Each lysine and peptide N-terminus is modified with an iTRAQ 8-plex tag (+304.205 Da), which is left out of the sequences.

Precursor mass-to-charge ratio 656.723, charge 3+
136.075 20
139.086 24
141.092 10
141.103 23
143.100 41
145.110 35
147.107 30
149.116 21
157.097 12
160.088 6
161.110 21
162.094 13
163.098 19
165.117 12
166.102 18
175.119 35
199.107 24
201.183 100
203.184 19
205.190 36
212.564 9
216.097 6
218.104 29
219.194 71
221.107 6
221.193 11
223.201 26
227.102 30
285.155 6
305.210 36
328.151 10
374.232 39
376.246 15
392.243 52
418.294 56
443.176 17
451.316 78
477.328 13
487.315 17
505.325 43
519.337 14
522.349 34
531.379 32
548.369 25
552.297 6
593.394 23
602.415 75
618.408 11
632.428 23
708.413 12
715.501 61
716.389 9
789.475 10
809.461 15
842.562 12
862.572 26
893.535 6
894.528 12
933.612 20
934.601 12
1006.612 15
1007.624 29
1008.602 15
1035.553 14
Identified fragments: 305.210 tag ion | 328.151 int PET | 418.294 b1 | 443.176 int PETD | 451.316 y1 | 505.325 y2-NH3 | 522.349 y2 | 531.379 b2 | 593.394 y3 | 602.415 b3 | 708.413 y4 | 715.501 b4 | 809.461 y5 | 862.572 b5 | 933.612 b6 | 1035.553 y7
Best candidate: LLAIFAPETDAAK
ID confidence: 0.99
PTMs: only the fixed ones; Share of listed intensity explained: 35%; Bonds covered: 11 of 12; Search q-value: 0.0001; Order taken from the database: P7-E8

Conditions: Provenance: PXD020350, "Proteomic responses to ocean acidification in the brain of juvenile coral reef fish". The biological material was derived from Acanthochromis polyacanthus. The study examines how elevated CO2 (short-term, long-term developmental and inter-generational exposure) affects the brain proteome of 5-week-old juvenile spiny damselfish whose parents were either behaviourally sensitive or tolerant to elevated CO2. Pools of three brains per treatment and parental phenotype were labelled with iTRAQ 8-plex, giving two experiments (two family lines) each mixing four CO2 treatments for two parental phenotypes. Conditions of this sample: material: whole brain; time: juvenile, 5 weeks old; extract: protein, tryptic peptides, SCX fractionated; mixed channels: control and elevated CO2 (short-term, long-term, inter-generational) for sensitive and tolerant parental phenotypes. Protein cleavage by trypsin. Note that the instrument was Q Exactive HF.